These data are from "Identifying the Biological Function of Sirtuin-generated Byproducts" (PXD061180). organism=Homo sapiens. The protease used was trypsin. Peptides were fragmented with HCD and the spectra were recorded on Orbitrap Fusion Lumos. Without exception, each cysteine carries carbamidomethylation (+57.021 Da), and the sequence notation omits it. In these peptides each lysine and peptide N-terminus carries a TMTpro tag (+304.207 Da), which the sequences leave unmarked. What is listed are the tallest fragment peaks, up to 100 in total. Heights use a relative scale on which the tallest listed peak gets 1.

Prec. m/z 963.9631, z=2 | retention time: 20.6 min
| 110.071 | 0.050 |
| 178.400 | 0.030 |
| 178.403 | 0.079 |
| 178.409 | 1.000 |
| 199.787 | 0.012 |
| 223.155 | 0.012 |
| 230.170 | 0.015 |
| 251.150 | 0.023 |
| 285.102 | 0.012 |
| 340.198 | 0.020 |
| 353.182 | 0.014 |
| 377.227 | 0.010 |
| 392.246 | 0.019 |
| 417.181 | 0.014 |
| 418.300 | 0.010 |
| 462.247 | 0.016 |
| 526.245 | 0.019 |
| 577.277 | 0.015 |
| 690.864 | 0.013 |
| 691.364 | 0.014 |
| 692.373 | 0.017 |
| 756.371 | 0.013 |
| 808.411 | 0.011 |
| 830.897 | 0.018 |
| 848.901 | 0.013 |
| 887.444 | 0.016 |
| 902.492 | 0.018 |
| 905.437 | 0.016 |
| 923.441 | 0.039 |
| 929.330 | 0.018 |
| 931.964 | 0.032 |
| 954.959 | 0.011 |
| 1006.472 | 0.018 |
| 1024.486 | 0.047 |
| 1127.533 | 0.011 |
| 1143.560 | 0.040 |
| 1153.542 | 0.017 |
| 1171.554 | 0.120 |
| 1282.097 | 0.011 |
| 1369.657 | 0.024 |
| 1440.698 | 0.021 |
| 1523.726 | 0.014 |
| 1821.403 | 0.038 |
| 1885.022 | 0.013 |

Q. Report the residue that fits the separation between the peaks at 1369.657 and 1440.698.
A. The match is alanine (A): gap 71.041, residue mass 71.037.

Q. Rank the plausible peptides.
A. SQSSNDTFPTAM[Oxidation]HIA - near certain

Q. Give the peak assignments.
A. 340.198 [y_3], 756.371 [y_7], 392.246 [b_1], 808.411 [b_5], 923.441 [b_6], 1024.486 [b_7], 1171.554 [b_8], 1369.657 [b_10], 1440.698 [b_11], 692.373 [y_7-64], 1006.472 [b_7-18], 1153.542 [b_8-18], 1523.726 [b_12-64], 1143.560 [a_8], 931.964 [precursor-64(2+)], 954.959 [precursor-18(2+)], 417.181 [int. PTAM[Oxidation]], 110.071 [imm. H]

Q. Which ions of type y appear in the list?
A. y3 and y7.

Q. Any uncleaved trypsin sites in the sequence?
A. No missed sites.

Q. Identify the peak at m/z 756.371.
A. You are looking at y_7 at m/z 756.371, which corresponds to the last 7 residues (PTAMHIA), charge 1+.